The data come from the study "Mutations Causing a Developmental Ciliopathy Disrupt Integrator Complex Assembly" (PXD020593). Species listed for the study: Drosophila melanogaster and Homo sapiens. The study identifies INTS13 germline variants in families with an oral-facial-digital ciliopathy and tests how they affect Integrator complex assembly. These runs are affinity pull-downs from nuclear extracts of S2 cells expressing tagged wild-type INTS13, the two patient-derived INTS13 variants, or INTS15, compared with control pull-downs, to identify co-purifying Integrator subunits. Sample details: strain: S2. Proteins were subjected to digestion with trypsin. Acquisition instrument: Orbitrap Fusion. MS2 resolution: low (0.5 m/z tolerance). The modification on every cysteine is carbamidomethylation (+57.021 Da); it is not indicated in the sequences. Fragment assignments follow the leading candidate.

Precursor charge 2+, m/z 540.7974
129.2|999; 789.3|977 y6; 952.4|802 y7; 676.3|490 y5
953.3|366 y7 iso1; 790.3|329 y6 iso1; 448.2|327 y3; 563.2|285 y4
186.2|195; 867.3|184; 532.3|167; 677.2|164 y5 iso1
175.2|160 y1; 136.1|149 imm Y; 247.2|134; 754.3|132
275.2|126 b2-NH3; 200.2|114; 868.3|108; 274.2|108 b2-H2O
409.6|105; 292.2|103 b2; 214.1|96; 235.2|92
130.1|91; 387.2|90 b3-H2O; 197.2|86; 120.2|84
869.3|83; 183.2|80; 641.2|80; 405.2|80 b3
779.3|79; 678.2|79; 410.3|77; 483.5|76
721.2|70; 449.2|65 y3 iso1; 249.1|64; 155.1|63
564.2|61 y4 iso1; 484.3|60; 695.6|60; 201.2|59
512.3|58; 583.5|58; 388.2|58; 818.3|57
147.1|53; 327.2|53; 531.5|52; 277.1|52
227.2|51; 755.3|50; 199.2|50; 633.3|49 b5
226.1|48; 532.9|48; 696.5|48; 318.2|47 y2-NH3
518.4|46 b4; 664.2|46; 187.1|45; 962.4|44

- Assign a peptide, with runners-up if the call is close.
  KYLLDLCR, probability 99%